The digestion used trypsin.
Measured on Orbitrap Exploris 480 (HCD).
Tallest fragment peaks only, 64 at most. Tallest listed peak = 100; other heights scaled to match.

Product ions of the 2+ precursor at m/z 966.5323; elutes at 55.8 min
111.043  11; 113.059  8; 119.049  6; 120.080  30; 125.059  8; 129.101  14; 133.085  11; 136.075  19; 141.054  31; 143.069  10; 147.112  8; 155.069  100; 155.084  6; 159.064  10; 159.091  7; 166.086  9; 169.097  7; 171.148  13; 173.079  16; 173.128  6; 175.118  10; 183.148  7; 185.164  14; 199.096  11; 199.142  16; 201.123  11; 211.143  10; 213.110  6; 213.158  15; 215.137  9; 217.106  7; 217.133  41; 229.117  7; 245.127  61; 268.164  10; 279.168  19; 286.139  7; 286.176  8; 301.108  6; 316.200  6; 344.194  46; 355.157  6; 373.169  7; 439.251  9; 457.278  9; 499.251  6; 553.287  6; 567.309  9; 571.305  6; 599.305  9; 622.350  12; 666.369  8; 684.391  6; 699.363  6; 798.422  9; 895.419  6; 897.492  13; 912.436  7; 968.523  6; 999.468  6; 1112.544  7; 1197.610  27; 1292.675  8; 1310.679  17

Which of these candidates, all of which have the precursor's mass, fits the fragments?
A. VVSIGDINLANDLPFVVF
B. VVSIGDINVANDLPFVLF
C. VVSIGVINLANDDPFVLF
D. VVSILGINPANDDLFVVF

Chosen: B (VVSIGDINVANDLPFVLF). Compare the matched b and y ions: 6 for A, 12 for B, 6 for C and 3 for D.

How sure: near certain
Peak identities:
m/z 166.086: y1
m/z 279.168: y2
m/z 622.350: y5
m/z 199.142: b2
m/z 286.176: b3
m/z 571.305: b6
m/z 684.391: b7
m/z 798.422: b8
m/z 897.492: b9
m/z 968.523: b10
m/z 1197.610: b12
m/z 1310.679: b13
m/z 268.164: b3-H2O
m/z 553.287: b6-H2O
m/z 666.369: b7-H2O
m/z 1292.675: b13-H2O
m/z 171.148: a2
m/z 286.139: internal IGD
m/z 344.194: internal PFV
m/z 373.169: internal SIGD
m/z 457.278: internal LPFV
m/z 120.080: Imm-F